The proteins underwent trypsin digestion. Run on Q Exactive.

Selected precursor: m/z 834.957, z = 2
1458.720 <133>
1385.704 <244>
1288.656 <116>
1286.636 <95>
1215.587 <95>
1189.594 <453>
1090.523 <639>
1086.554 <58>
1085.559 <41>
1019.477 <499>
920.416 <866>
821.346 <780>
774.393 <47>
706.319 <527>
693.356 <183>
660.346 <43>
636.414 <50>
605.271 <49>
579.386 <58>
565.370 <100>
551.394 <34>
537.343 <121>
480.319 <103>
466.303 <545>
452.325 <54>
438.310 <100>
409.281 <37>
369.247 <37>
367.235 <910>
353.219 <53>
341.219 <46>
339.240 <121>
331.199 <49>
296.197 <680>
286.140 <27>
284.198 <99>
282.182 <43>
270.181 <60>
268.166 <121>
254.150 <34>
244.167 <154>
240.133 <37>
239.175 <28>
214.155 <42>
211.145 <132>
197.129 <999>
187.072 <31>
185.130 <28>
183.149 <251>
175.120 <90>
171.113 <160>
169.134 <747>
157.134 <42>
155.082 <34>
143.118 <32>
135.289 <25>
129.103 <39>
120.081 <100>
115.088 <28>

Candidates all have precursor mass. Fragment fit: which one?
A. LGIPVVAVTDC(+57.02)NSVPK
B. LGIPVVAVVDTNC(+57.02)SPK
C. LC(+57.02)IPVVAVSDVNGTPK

Select B (LGIPVVAVVDTNC(+57.02)SPK). Matched b and y ions: 12 for A, 16 for B and 1 for C.

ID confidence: confident
Assignments: 244.167 -> y2 | 331.199 -> y3 | 605.271 -> y5 | 706.319 -> y6 | 821.346 -> y7 | 920.416 -> y8 | 1019.477 -> y9 | 1090.523 -> y10 | 1189.594 -> y11 | 1288.656 -> y12 | 1385.704 -> y13 | 693.356 -> y13 2+ | 171.113 -> b2 | 284.198 -> b3 | 480.319 -> b5 | 579.386 -> b6 | 129.103 -> y1-H2O | 143.118 -> a2 | 452.325 -> a5 | 551.394 -> a6 | 169.134 -> int PV-CO | 183.149 -> int IP-CO | 197.129 -> int PV | 211.145 -> int IP | 268.166 -> int GIP | 270.181 -> int VVA | 296.197 -> int PVV | 367.235 -> int GIPV | 409.281 -> int IPVV | 466.303 -> int PVVAV | 565.370 -> int PVVAVV